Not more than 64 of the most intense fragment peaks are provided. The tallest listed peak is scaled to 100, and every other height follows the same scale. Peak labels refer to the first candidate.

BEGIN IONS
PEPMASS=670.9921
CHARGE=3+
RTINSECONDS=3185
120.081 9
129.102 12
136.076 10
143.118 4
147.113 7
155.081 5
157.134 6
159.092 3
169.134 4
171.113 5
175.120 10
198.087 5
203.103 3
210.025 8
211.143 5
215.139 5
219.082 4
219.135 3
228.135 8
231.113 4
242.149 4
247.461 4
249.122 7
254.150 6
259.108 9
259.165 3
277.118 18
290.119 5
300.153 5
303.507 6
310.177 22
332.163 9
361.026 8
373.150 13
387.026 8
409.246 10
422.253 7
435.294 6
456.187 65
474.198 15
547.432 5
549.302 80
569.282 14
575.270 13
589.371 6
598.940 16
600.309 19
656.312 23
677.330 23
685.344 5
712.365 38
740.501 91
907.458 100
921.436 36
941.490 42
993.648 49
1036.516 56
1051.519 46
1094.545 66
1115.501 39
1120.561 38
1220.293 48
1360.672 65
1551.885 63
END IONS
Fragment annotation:
mz,ion
120.081,imm(F)
129.102,y1-H2O
136.076,imm(Y)
147.113,y1
231.113,a2
242.149,internal IAG
259.108,b2
310.177,y2
373.150,b3
456.187,b4-H2O
474.198,b4
677.330,y12++
907.458,y8
1036.516,y9
Possible peptides:
1. [Gln->pyro-Glu]-QFNTIAGLM[Oxidation]EGTARPDYK, 90%
Modified residues: cyclisation to pyroglutamate on the N-terminus and oxidation on M9
Monoisotopic mass: 2009.9517 Da
Error: +1.4 ppm
Stretches of unproven order: Q1-F2, I5-A6, G7-M9, G11-D16

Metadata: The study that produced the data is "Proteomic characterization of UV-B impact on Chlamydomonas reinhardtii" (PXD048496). The sample originates from Chlamydomonas reinhardtii. Recorded for this sample: material: cells, membrane-enriched pellet; treatment: UV-B; time: 16 h; medium: High Salt Medium. Enzyme: trypsin. Tandem mass spectra were obtained on Q Exactive HF.